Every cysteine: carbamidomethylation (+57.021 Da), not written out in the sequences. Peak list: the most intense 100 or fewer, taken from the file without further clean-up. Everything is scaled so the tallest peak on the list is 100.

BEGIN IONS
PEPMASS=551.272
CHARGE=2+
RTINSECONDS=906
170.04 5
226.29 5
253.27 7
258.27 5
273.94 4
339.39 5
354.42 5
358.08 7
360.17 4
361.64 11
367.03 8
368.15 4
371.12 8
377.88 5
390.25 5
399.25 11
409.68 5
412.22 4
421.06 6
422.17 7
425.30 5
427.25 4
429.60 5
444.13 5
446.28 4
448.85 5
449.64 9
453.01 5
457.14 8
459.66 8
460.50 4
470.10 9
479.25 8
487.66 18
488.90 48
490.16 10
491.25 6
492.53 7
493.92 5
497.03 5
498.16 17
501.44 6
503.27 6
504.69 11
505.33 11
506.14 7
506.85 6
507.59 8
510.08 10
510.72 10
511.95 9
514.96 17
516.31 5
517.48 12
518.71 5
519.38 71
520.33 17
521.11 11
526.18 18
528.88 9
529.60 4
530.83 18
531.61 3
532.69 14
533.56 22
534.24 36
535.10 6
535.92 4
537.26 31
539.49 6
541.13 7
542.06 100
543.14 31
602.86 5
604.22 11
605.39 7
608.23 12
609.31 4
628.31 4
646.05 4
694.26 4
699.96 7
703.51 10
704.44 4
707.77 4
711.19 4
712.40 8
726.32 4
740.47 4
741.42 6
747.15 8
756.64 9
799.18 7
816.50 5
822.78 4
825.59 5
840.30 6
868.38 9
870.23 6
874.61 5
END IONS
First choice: M(+15.99)GGHVEIQSK
Posterior probability: 0.90
Close rivals: none
Modifications: oxidation on M1 | Chemical formula: C45H76N14O16S | Theoretical neutral mass: 1100.5284 Da | Intensity explained: 17% | Backbone bonds with an ion: 4 of 9 | Neutral mass: 1100.529 Da | Residues the ladder does not order: M1-H4, E6-I7, S9-K10
Labelled peaks: a4+ (371.12); b4+ (399.25); b5+ (498.16); parent-H2O++ (542.06); y5+ (604.22); y6+ (703.51); y6+ 13C (704.44); b7+ (740.47); b8+ (868.38)

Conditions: The study's record names Escherichia coli and Salmonella enterica subsp. enterica serovar Typhimurium. Enzymatic digestion was performed using trypsin. Low-resolution MS/MS; allow 0.5 m/z on fragment masses.